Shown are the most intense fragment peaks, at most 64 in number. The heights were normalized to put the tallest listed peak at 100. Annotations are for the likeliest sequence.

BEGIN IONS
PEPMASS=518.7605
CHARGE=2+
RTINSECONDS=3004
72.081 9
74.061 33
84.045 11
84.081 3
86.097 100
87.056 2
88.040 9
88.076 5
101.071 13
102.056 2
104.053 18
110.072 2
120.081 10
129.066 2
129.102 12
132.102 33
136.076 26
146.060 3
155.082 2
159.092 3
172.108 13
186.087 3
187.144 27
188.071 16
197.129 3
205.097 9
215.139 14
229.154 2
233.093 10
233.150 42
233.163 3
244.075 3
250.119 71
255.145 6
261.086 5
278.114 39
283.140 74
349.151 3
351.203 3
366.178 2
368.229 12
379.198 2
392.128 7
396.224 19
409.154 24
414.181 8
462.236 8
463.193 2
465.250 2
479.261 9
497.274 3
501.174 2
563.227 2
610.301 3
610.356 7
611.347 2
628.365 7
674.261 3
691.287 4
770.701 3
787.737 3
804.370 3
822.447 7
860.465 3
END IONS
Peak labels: 74.06 is T immonium | 84.05 is Q-NH3 immonium | 86.10 is L/I immonium | 87.06 is a1 | 101.07 is Q immonium | 104.05 is M immonium | 132.10 is y1 | 136.08 is Y immonium | 155.08 is int PG | 186.09 is int GQ | 215.14 is y2-H2O | 233.15 is y2 | 250.12 is a2 | 261.09 is b2-NH3 | 278.11 is b2 | 283.14 is int PGQ | 392.13 is b3-NH3 | 396.22 is int PGQL | 409.15 is b3 | 414.18 is int MPGQ | 497.27 is int PGQLT | 563.23 is b5 | 610.36 is y6-H2O | 628.37 is y6 | 674.26 is b6-NH3 | 691.29 is b6 | 804.37 is b7
Candidate peptides: {"NYMPGQLTI": "99%"}
Modifications: none
Molecular formula: C46H73N11O14S
Backbone bonds with an ion: 6 of 8
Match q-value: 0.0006
From protein: Metastasis-associated in colon cancer protein 1 (MACC1, Q6ZN28)
Residues: 394-402

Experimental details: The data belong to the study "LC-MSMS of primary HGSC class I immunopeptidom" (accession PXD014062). The specimen is from Homo sapiens. Experimental condition: material: ovarian tumor tissue; clinical group: high-grade serous ovarian carcinoma; extract: MHC class I immunoprecipitated peptides (W6/32). Which protease was used? None; the peptides were measured undigested. MS used: Q Exactive HF.